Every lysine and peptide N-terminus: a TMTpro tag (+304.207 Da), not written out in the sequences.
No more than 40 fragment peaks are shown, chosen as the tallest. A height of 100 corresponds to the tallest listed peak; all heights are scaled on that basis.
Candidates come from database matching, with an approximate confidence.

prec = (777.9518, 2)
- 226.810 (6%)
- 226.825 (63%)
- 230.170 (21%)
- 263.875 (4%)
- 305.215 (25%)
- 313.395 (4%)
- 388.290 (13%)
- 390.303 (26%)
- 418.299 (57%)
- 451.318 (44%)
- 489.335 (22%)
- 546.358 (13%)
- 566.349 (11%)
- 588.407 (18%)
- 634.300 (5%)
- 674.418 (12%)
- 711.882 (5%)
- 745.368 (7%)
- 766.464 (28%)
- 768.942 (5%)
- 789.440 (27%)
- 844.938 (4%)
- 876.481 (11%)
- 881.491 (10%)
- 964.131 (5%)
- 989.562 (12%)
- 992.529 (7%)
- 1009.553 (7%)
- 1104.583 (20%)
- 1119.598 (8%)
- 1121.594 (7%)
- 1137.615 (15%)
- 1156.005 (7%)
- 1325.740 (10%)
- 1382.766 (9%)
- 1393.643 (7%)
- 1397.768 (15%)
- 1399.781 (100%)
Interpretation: IQQDSLDK
Estimated confidence: confident
Chemical formula: C55[13C]14H117N13[15N]4O22 | Mass error: -1.3 ppm | Intensity explained: 50% | Bonds covered: 7 of 7 | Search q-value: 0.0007 | Protein: Uncharacterized protein (Bd0413, Q6MQP7) | Protein positions: 259-266 | Organism: Bdellovibrio bacteriovorus | Measured neutral mass: 1553.889 Da | Order not fixed by the main ion series: none
Annotation: 305.22 [intact tag], 390.30 [a1], 418.30 [b1], 451.32 [y1], 546.36 [b2], 566.35 [y2], 674.42 [b3], 766.46 [y4], 768.94 [precursor-18^2+], 789.44 [b4], 876.48 [b5], 881.49 [y5], 989.56 [b6], 992.53 [y6-17], 1009.55 [y6], 1104.58 [b7], 1119.60 [y7-18], 1137.62 [y7]

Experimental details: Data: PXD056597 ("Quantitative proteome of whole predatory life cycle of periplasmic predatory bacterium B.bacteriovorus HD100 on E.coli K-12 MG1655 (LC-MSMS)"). The sample derives from Bdellovibrio bacteriovorus HD100. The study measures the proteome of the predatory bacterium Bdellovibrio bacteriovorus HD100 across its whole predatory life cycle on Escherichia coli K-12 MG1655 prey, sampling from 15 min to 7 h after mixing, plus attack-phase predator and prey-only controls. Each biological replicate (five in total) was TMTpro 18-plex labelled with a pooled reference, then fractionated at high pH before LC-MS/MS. Sample details: strain: HD100 and K-12 MG1655; material: cell pellet; genotype: wild type; medium: Ca/HEPES buffer. Proteins were proteolysed with trypsin. Spectra were acquired on Orbitrap Fusion Lumos.